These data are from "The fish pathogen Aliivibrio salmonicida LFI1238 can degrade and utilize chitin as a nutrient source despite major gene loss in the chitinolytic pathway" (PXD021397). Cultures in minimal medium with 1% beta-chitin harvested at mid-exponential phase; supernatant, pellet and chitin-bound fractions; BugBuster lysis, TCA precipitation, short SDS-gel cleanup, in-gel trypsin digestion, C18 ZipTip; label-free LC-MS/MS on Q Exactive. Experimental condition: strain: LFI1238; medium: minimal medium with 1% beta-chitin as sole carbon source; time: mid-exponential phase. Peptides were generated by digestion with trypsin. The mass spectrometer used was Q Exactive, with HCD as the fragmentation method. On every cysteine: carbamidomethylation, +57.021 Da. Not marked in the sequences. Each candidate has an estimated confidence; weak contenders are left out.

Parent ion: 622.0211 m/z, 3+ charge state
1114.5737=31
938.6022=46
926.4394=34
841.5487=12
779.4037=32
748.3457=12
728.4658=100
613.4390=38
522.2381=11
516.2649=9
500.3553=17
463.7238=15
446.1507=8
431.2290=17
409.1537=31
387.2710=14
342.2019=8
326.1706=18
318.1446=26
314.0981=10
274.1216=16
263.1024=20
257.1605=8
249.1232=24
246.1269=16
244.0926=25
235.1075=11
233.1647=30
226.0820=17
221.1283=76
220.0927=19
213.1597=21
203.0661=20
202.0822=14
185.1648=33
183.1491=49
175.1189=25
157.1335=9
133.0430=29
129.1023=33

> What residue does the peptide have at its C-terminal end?
R, that is, arginine.

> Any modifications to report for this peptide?
Yes, namely oxidation on M8.

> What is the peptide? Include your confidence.
LVVHSENM(+15.99)PIDLLLVR (highly likely)

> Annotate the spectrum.
mz,ion
175.12,y1
185.16,a2
213.16,b2
226.08,EN-H2O internal
244.09,EN internal
257.16,y2-NH3
326.17,PID internal
342.20,IDL internal
387.27,y3
463.72,b8²⁺
500.36,y4
613.44,y5
728.47,y6
779.40,b7
841.55,y7
926.44,b8
938.60,y8

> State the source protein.
ATP phosphoribosyltransferase (hisG, B6EJ87), residues 38 to 53.

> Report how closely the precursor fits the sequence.
Calculated m/z 622.0169 implies an error of +6.8 ppm.

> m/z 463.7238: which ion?
m/z 463.7238 is identified as b8²⁺, representing the first 8 residues (LVVHSENM), charge 2+.

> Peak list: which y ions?
y1, y3, y4, y5, y6, y7 and y8.